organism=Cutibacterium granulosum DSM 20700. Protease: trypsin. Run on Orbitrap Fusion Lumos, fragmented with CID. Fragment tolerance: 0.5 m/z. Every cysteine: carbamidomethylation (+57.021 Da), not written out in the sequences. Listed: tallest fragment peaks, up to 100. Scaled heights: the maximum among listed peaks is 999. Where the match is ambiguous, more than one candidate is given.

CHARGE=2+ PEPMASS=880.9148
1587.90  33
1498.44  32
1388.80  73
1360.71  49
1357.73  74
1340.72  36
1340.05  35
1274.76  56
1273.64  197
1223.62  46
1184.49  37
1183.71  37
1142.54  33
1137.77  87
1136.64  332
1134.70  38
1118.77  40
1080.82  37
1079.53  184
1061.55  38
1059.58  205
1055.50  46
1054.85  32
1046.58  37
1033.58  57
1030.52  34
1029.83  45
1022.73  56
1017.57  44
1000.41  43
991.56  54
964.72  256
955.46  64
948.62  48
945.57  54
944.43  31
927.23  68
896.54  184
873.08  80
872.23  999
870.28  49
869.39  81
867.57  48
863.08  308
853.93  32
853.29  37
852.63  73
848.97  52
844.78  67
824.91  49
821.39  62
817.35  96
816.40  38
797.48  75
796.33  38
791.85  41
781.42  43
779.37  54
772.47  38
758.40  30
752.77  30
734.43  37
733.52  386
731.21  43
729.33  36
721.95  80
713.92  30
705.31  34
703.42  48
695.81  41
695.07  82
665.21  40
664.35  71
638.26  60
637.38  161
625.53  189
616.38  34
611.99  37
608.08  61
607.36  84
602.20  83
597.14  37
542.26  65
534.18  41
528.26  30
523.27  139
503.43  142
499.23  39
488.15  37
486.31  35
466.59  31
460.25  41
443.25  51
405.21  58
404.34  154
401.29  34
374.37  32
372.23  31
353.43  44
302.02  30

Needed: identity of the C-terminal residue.
R, arginine.

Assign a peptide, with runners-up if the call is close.
ETAADHGDFNTVVSAAR - 99%

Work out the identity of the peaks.
404.34 y4; 405.21 y4 M+1; 460.25 a5; 503.43 y5; 602.20 y6; 607.36 b6-H2O; 625.53 b6; 637.38 y12++; 664.35 b7-H2O; 665.21 b7-H2O M+1; 695.07 y13++; 703.42 y7; 779.37 b8-H2O; 797.48 b8; 817.35 y8; 872.23 precursor-H2O++; 944.43 b9; 964.72 y9; 1061.55 y10-H2O; 1079.53 y10; 1136.64 y11; 1137.77 y11 M+1; 1142.54 b11-NH3; 1273.64 y12; 1274.76 y12 M+1; 1340.72 b13-NH3; 1357.73 b13; 1388.80 y13

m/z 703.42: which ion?
The signal at m/z 703.42 corresponds to y7, namely the last 7 residues (TVVSAAR), charge 1+.

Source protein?
1-phosphofructokinase (L860_08820, A0A9X5R0Q5), residues 203 to 219; the same sequence is also encoded elsewhere (other genes: 1).

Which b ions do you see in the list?
b6, b8, b9 and b13.

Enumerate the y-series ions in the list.
y4, y5, y6, y7, y8, y9, y10, y11, y12 and y13.